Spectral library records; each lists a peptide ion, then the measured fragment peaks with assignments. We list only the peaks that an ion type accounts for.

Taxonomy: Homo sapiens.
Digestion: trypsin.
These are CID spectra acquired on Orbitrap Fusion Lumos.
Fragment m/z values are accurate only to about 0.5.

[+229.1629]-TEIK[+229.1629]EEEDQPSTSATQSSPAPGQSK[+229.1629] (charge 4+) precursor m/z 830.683
373.27|0.589 (y5²⁺)
376.29|0.121 (y1)
457.36|0.517 (y7²⁺)
463.29|0.224 (y2)
500.83|0.077 (y8²⁺)
591.29|0.058 (y3)
648.36|0.101 (y4)
717.06|0.085 (b8²⁺)
745.34|0.896 (y5)
746.43|0.218 (y5+i)
781.12|0.776 (b9²⁺)
816.54|0.069 (y6)
873.08|0.072 (b11²⁺)
913.54|1.000 (y7)
914.54|0.462 (y7+i)
923.69|0.173 (b12²⁺)
967.20|0.099 (b13²⁺)
1000.48|0.095 (y8)
1002.68|0.295 (b14²⁺)
1052.84|0.119 (b15²⁺)
1087.57|0.081 (y9)
1117.31|0.226 (b16²⁺)
1160.84|0.170 (b17²⁺)
1195.31|0.177 (b18-H2O²⁺ or y21²⁺)
1204.34|0.969 (b18²⁺)
1288.41|0.867 (b20²⁺)
Probability: 99%

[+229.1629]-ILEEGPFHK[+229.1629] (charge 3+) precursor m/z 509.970
257.19|0.299 (y2²⁺)
343.20|0.034 (b1)
376.27|0.467 (y1)
379.22|0.142 (y4²⁺)
407.79|1.000 (y5²⁺)
456.31|0.044 (b2)
463.27|0.184 (y6-H2O²⁺)
472.34|0.216 (y6²⁺)
504.00|0.285 (p-H2O³⁺)
513.27|0.024 (y2)
576.84|0.161 (b8²⁺)
585.48|0.355 (b3)
586.35|0.052 (b3+i)
593.39|0.041 (y8²⁺)
660.39|0.103 (y3)
696.40|0.031 (b4-H2O)
714.40|0.521 (b4)
715.39|0.066 (b4+i)
753.47|0.047 (b5-H2O)
757.45|0.024 (y4)
771.41|0.289 (b5)
772.40|0.050 (b5+i)
1015.55|0.169 (b7)
1016.53|0.050 (b7+i)
Probability: 99%